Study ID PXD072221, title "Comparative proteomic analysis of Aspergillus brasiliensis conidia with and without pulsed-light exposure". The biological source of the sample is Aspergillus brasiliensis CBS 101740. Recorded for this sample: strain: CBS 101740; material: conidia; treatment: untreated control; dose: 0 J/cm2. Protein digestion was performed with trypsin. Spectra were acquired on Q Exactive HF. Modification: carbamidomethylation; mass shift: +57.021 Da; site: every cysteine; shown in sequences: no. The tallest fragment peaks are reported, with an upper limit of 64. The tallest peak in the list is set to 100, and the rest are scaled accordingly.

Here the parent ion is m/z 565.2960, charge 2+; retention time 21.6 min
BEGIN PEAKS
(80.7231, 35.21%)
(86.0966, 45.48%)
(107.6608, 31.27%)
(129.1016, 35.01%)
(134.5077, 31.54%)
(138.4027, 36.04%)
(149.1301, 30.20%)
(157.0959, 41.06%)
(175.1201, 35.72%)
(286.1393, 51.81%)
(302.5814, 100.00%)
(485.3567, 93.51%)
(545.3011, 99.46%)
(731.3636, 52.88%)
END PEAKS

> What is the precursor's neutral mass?
M = (m/z − 1.00728) × 2 = 1128.577 Da.

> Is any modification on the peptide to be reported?
Negative.

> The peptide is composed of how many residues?
The peptide has 11 residues.

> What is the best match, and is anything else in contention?
VGELGEPTTAR
How sure: 99%

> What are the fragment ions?
y1 +R (175.1201), y5 (545.3011), y7 +GE (731.3636), b2 +VG (157.0959), b3 +E (286.1393), a2 (129.1016), Imm-L/I (86.0966)

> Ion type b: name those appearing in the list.
b2 and b3.

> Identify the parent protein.
DNA damage-binding protein 1 (ASPBRDRAFT_122411, A0A1L9UP73), residues 166 to 176.

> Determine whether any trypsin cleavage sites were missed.
No.